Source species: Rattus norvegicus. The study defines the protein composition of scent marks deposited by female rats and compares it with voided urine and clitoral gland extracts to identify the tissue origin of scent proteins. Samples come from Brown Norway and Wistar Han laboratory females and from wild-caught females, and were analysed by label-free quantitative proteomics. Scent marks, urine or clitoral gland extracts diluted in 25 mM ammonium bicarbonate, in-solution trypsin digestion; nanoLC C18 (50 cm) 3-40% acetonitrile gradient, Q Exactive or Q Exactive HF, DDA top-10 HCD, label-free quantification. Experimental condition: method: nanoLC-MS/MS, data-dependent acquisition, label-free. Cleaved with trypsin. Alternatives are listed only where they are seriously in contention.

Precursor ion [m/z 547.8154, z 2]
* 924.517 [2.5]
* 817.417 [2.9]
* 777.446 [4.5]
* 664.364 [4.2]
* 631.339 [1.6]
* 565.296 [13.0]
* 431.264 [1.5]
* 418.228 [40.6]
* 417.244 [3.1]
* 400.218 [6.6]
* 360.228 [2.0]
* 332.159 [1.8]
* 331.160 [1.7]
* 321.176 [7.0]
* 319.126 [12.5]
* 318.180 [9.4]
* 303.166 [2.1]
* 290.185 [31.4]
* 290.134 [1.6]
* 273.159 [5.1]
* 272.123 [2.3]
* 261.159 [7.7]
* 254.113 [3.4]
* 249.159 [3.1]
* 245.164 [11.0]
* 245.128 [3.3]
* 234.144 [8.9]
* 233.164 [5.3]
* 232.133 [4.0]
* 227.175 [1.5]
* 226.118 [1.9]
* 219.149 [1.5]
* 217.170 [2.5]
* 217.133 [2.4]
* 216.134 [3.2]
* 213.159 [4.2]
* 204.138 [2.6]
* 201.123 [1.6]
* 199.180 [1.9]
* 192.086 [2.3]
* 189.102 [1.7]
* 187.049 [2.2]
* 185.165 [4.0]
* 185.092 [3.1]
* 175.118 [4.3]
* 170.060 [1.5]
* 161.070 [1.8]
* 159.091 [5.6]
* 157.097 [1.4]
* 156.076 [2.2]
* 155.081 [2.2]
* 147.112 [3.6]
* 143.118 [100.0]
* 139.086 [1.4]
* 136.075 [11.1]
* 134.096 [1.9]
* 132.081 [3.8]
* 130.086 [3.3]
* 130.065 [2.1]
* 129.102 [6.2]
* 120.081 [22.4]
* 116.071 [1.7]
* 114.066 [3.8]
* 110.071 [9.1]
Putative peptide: GLFIVFPSSK
Estimated probability: 99%
Also possible: none in contention
Modified residues: none; Chemical formula: C54H83N11O13; Theoretical neutral mass: 1093.6172 Da; Precursor error: -0.9 ppm; Intensity explained: 72%; Bond coverage: 8 of 9; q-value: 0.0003; Protein: Hemoglobin alpha, adult chain 3 (Hba-a1, A0A0A0MP82); Taxon: Rattus norvegicus; Neutral mass: 1093.616 Da
Explained peaks: a2 (143.118); y4 (418.228); a3 (290.185); immonium F (120.081); y5 (565.296); b3 (318.180); y2 (234.144); internal LF (261.159); y3 (321.176); y4-H2O (400.218); y1-H2O (129.102); internal LF-CO (233.164); y7 (777.446); internal IV (213.159); y6 (664.364); internal IV-CO (185.165); y1 (147.112); internal PSS-H2O (254.113); y1-NH3 (130.086); internal FP (245.128); y2-H2O (216.134); internal PS (185.092); y8 (924.517); internal FP-CO (217.133); internal PSS (272.123); y3-H2O (303.166); internal FIV (360.228); internal FPS (332.159); b4 (431.264); internal PS-CO (157.097)